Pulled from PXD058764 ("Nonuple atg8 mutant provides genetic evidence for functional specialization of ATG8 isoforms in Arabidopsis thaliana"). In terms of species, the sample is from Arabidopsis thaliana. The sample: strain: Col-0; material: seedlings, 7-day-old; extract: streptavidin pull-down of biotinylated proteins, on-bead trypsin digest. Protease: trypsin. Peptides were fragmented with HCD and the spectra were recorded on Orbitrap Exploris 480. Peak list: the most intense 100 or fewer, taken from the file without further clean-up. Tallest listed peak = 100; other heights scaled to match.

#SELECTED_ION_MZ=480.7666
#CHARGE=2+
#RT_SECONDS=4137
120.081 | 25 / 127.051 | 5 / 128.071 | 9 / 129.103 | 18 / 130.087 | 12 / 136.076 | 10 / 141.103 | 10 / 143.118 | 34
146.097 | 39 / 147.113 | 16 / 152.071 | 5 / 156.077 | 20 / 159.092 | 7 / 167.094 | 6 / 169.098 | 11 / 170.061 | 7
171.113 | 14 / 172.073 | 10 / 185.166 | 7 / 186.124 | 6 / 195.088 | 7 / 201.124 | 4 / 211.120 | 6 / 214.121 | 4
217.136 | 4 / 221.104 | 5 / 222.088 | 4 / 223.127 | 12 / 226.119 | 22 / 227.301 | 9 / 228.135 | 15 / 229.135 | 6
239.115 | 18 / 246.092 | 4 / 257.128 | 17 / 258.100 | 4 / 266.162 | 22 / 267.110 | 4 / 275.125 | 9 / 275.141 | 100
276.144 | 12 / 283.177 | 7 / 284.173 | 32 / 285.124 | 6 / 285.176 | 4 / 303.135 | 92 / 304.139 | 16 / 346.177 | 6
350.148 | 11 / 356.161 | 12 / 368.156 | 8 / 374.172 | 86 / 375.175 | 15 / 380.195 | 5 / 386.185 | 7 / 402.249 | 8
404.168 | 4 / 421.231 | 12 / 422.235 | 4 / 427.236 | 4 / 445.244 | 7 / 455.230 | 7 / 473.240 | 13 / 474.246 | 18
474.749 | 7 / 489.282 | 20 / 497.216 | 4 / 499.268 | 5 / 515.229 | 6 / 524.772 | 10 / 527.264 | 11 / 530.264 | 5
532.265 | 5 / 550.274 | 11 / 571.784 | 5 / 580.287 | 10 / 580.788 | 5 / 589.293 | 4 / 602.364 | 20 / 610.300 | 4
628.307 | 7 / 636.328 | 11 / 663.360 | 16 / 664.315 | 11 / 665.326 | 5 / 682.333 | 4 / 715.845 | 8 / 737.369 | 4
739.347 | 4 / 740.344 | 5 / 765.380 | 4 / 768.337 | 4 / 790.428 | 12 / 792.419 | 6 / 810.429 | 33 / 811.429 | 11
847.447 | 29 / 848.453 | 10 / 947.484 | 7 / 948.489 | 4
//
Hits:
#1 LGGMLSGLGR - 90%
Modified residues: none | Elemental formula: C40H73N13O12S | Monoisotopic mass: 959.5222 Da | Backbone bonds with an ion: 6 of 9 | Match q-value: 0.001 | Measured neutral mass: 959.519 Da | Order not shown by the fragments: G7-R10
Identified fragments:
a2	143.118
b2	171.113
b3	228.135
y4	402.249
y5	489.282
y6	602.364
y8	790.428
y9	847.447
y9 iso1	848.453